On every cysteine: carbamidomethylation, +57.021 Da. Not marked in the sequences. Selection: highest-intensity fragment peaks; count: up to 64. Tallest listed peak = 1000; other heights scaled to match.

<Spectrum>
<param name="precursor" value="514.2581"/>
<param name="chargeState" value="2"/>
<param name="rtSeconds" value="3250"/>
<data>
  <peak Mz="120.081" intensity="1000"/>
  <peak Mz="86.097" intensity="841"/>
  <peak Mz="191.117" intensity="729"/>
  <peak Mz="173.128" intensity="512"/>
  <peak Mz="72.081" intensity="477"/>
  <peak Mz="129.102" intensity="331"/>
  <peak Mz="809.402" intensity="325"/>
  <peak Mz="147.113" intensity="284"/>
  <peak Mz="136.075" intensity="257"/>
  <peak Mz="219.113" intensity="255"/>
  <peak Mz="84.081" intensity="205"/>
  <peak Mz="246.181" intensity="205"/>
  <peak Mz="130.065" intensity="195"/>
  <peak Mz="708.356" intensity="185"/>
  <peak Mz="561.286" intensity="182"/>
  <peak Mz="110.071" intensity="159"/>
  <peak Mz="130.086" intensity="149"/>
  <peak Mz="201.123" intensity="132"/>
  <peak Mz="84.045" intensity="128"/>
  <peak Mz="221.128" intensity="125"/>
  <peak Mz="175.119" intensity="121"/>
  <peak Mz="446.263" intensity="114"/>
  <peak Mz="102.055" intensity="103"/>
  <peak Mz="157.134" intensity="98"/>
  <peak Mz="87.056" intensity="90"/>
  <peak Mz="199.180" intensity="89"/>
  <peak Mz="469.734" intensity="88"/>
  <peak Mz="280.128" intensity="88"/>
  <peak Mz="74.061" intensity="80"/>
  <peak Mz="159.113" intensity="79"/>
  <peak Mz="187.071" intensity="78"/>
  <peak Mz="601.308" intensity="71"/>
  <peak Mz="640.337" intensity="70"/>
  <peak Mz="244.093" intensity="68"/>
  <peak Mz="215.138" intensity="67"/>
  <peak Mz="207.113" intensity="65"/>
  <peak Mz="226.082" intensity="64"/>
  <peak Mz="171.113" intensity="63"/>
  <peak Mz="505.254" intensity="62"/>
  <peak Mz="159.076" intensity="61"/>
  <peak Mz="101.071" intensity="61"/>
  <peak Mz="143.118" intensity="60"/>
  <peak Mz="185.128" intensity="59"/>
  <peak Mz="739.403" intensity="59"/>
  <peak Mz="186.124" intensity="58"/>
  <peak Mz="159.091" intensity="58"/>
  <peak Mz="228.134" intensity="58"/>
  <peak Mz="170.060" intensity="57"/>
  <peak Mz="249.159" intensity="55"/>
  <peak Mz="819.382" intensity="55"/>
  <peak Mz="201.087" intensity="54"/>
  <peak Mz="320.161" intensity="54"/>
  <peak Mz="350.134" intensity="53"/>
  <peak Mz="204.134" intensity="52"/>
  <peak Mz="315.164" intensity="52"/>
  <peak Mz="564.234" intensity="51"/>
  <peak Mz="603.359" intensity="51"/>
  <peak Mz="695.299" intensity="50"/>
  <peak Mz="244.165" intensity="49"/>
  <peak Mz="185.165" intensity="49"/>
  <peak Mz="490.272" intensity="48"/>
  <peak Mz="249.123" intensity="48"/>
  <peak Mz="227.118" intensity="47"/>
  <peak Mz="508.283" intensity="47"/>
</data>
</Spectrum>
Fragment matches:
* 72.081 = imm(V)
* 74.061 = imm(T)
* 84.045 = imm(E-18)
* 84.081 = imm(K-17)
* 102.055 = imm(E)
* 120.081 = imm(F)
* 129.102 = y1-18
* 130.086 = y1-17
* 147.113 = y1
* 159.076 = int. DA-28
* 187.071 = int. DA
* 191.117 = a2
* 201.087 = int. AE
* 219.113 = b2
* 221.128 = int. FT-28
* 246.181 = y2
* 249.123 = int. FT
* 320.161 = b3
* 446.263 = y4
* 469.734 = y8-18(2+)
* 505.254 = parent-18(2+)
* 561.286 = y5
* 708.356 = y6
* 809.402 = y7
Best candidate: AFTFDAEVK, probability 0.99
Elemental formula: C48H70N10O15 | Calculated monoisotopic mass: 1026.5022 Da | Error: -0.5 ppm | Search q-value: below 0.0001 | Taxon: Nasonia vitripennis | Observed mass: 1026.502 Da | Residues whose order the peaks leave open: A1-F2, A6-E7

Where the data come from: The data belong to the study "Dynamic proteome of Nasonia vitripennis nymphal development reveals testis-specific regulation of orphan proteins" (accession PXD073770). The biological source of the sample is Nasonia vitripennis. Proteolytic enzyme: trypsin. Instrument used: Q Exactive HF.